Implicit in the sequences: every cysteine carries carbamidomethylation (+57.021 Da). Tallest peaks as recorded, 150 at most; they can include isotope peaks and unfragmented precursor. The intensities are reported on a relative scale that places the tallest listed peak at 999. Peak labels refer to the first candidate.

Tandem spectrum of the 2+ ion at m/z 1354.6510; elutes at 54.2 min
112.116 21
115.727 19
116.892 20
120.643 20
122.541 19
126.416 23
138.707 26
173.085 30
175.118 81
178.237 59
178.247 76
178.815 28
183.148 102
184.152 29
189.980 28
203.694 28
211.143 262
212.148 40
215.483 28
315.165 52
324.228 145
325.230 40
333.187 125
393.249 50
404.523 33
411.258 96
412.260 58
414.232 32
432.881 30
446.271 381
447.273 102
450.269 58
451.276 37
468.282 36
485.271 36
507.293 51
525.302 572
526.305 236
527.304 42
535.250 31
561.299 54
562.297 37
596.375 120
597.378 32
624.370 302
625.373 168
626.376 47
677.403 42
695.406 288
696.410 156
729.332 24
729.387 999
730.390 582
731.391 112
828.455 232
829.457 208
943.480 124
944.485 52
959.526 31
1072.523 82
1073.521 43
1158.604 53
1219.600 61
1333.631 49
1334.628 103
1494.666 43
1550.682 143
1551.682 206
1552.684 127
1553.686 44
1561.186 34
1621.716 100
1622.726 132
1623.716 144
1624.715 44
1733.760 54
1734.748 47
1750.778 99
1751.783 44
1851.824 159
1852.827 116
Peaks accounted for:
- y_1, 175.118
- a_2, 183.148
- a_2 iso1, 184.152
- b_2, 211.143
- b_2 iso1, 212.148
- internal LSGG, 315.165
- b_3, 324.228
- b_3 iso1, 325.230
- y_3, 333.187
- b_4-H2O, 393.249
- b_4, 411.258
- b_4 iso1, 412.260
- y_4, 446.271
- y_4 iso1, 447.273
- b_5-H2O, 450.269
- b_5-H2O iso1, 451.276
- b_5, 468.282
- b_6-H2O, 507.293
- b_6, 525.302
- b_6 iso1, 526.305
- b_6 iso2, 527.304
- y_5, 561.299
- a_7, 596.375
- a_7 iso1, 597.378
- b_7, 624.370
- b_7 iso1, 625.373
- b_7 iso2, 626.376
- b_8-H2O, 677.403
- b_8, 695.406
- b_8 iso1, 696.410
- y_7, 729.387
- y_7 iso1, 730.390
- y_7 iso2, 731.391
- y_8, 828.455
- y_8 iso1, 829.457
- y_9, 943.480
- y_9 iso1, 944.485
- y_10, 1072.523
- y_10 iso1, 1073.521
- b_12, 1158.604
- y_11, 1219.600
- y_12, 1333.631
- y_14, 1550.682
- y_14 iso1, 1551.682
- y_14 iso2, 1552.684
- y_14 iso3, 1553.686
- y_15, 1621.716
- y_15 iso1, 1622.726
- y_15 iso2, 1623.716
- y_15 iso3, 1624.715
Best candidate: (+26)-LALSGGVAYTQAGCNFEDVPADLSAR
ID confidence: 90%
Theoretical neutral mass: 2707.2912 Da
Matched intensity: 84%
Bond coverage: 19 of 25
Precursor neutral mass: 2707.287 Da
Residues the ladder does not order: L1-A2, Y9-Q11, G13-C14, P20-A21, S24-A25

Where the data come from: The biological material was derived from Prevotella intermedia ATCC 25611 = DSM 20706. Sample conditions: strain: ATCC 25611; medium: brain-heart infusion and tryptic soy broth with hemin, vitamin K and cysteine; time: 24 h growth. The enzyme used for digestion was trypsin. For these measurements the instrument was Orbitrap Fusion Lumos and fragmentation was done by HCD.